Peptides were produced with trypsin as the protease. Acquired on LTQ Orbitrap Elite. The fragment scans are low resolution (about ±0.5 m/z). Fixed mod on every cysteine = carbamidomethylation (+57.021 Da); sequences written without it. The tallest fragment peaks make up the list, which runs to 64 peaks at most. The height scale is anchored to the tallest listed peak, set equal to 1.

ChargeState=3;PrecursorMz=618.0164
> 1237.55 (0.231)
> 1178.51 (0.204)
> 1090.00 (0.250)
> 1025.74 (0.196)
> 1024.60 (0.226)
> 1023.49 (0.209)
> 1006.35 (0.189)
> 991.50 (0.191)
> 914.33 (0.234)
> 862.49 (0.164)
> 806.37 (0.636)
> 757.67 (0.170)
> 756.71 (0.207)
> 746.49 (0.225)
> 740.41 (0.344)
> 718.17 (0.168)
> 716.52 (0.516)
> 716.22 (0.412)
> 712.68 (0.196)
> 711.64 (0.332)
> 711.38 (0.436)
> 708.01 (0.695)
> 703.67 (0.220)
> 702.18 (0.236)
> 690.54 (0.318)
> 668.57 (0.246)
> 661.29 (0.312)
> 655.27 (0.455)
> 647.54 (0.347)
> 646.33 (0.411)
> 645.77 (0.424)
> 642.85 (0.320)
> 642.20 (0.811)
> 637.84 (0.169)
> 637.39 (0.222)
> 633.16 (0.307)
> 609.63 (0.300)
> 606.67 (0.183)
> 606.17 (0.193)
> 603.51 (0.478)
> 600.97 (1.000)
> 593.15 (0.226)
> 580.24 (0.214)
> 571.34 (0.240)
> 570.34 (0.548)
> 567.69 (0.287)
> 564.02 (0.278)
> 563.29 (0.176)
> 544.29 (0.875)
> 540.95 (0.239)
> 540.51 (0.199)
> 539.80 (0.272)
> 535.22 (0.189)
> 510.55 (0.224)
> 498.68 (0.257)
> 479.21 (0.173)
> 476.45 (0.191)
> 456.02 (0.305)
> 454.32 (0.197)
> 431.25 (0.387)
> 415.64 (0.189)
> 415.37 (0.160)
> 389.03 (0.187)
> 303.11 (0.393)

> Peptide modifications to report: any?
None to report.

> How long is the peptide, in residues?
16 residues long.

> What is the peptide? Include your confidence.
LTQLNPDIQLTALQQR
Assignment confidence: high, 99%

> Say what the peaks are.
303.11 -> y2 | 431.25 -> y3 | 544.29 -> y4 | 716.52 -> y6 | 415.37 -> y7^2+ | 479.21 -> y8^2+ | 642.20 -> y11^2+ | 570.34 -> b5 | 1023.49 -> b9 | 1237.55 -> b11 | 655.27 -> b12^2+ | 711.38 -> b13^2+ | 746.49 -> y13-H2O^2+ | 571.34 -> b5 isotope

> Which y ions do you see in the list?
y2, y3, y4, y6, y7, y8 and y11.

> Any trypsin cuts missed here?
No.

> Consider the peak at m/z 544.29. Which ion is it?
m/z 544.29 is assigned as y4, that is, the last 4 residues (LQQR), charge 1+.